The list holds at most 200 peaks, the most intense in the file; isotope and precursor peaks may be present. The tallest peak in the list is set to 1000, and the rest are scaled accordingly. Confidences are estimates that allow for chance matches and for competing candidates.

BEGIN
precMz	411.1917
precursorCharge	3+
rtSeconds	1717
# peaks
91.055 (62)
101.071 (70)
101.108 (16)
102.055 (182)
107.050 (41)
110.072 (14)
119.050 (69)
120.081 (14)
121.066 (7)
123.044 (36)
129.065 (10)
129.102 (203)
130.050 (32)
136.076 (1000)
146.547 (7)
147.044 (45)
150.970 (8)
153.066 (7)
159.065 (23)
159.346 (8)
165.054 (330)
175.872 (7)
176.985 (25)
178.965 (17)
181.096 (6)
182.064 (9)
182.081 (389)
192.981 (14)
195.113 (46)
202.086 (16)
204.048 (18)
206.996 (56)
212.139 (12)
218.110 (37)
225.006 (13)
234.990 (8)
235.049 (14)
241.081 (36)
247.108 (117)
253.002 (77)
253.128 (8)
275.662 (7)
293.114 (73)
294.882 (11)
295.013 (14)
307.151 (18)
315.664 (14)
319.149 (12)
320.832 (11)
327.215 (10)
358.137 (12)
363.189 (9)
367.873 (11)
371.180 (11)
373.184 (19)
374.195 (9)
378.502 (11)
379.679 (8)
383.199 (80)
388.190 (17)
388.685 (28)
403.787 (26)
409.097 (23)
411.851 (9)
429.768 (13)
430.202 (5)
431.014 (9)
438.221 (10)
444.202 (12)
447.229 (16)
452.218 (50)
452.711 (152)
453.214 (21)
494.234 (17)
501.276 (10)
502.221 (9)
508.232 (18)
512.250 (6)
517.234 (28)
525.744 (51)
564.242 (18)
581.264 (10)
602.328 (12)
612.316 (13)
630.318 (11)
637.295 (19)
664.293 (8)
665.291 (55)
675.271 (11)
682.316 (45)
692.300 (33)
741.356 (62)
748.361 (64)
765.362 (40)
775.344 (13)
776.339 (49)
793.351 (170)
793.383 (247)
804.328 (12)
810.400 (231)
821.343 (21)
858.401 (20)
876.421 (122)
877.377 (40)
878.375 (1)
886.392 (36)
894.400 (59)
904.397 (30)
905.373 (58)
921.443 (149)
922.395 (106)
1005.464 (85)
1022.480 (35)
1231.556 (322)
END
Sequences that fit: {"KTDREYQEY": 0.99}
Modifications: none
Elemental formula: C53H78N14O20
Calculated mass: 1230.5517 Da
Share of listed intensity explained: 48%
Backbone bonds with an ion: 6 of 8
Protein match: Translocation protein SEC63 homolog (SEC63, Q9UGP8)
Residues: 95-103
Organism: Homo sapiens
Precursor neutral mass: 1230.553 Da
Order not fixed by the main ion series: K1-D3
Fragment assignments:
- 101.071: immonium Q
- 101.108: a_1
- 102.055: immonium E
- 136.076: immonium Y
- 182.081: y_1
- 212.139: b_2-H2O
- 293.114: y_2-H2O
- 307.151: b_5-NH3++
- 315.664: b_5++
- 373.184: TDR internal
- 388.190: b_6-H2O++
- 388.685: b_6-NH3++
- 444.202: y_6++
- 452.218: b_7-H2O++
- 452.711: b_7-NH3++
- 453.214: b_7-NH3++ isotope
- 501.276: b_4
- 502.221: TDRE internal
- 517.234: b_8-NH3++
- 525.744: b_8++
- 564.242: DREY internal
- 602.328: a_5
- 612.316: b_5-H2O
- 630.318: b_5
- 793.383: b_6
- 921.443: b_7
- 1231.556: precursor

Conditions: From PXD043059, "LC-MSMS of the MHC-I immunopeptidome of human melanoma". The sample comes from Homo sapiens. Conditions of this sample: extract: MHC class I immunoprecipitated peptides. Enzyme: none (no digestion step). Recorded on orbitrap.